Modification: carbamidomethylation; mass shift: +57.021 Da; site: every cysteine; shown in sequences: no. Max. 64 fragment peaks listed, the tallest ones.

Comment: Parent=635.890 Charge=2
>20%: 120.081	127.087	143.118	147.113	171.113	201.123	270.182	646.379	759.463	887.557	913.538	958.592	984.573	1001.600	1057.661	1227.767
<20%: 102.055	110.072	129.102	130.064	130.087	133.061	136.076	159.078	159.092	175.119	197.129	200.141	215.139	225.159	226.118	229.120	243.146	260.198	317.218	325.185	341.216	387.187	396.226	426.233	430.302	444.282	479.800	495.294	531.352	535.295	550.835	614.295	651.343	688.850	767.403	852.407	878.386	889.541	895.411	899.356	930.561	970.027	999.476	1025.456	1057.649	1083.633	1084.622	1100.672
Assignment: GLVAK(carb)LDTLGLK
Certainty: 90%
Also possible: nothing close
Monoisotopic mass: 1269.7656 Da
Share of listed intensity explained: 63%
Cleavages seen: 10 of 11
Source protein: Large ribosomal subunit protein uL4 (rplD, Q9HWD6)
Species: Pseudomonas aeruginosa
Measured neutral mass: 1269.765 Da
Residues the ladder does not order: G1-L2
Peak labels:
  129.10 y1-H2O
  130.09 y1-NH3
  143.12 a2
  147.11 y1
  171.11 b2
  197.13 internal TL-H2O
  201.12 internal LD-CO
  215.14 internal TL
  229.12 internal LD
  243.15 internal AK(carb)
  260.20 y2
  270.18 b3
  317.22 y3
  341.22 b4
  387.19 internal DTLG
  430.30 y4
  495.29 b5-NH3
  531.35 y5
  550.84 y10++
  646.38 y6
  759.46 y7
  913.54 y8-NH3
  930.56 y8
  984.57 y9-NH3
  1001.60 y9
  1083.63 y10-NH3
  1100.67 y10

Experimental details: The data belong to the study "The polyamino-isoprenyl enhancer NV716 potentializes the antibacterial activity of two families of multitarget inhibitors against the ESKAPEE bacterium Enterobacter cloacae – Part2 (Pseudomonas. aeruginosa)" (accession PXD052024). Sample: Pseudomonas aeruginosa BWHPSA046. Conditions of this sample: strain: PAO1; material: total cell lysate; extract: streptavidin enrichment of desthiobiotin-clicked proteins. The enzyme used for digestion was trypsin. Acquisition was done on Q Exactive Plus. Processing: isotope clusters collapsed and converted to charge 1; other peaks left as measured.